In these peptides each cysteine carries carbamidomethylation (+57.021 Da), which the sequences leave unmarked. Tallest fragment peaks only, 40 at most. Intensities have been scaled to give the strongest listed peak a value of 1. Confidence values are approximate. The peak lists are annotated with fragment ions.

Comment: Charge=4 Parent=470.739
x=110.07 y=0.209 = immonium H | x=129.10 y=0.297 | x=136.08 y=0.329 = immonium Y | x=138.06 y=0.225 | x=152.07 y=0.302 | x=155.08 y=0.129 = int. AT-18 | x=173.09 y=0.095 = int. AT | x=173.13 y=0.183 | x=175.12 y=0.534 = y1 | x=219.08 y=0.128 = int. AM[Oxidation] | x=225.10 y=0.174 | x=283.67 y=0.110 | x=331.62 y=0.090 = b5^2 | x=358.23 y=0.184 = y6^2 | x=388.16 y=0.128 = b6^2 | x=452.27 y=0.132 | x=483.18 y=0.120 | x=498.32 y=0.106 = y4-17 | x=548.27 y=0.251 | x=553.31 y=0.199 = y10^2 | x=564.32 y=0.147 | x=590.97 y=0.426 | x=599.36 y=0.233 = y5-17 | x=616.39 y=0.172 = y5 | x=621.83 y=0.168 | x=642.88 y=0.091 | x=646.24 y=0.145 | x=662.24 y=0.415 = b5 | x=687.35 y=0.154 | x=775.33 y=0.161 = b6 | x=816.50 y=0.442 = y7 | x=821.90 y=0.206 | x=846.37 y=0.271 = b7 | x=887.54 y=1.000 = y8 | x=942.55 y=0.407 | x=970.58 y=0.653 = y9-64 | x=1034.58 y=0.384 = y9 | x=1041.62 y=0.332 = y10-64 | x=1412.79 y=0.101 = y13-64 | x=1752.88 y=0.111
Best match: YSH[Oxidation]EEIAM[Oxidation]ATVTALRR 60%

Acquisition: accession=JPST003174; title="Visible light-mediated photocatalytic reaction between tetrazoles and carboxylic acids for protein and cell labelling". Sample conditions: material: aldolase protein. Enzyme: trypsin. Fragmentation technique: HCD.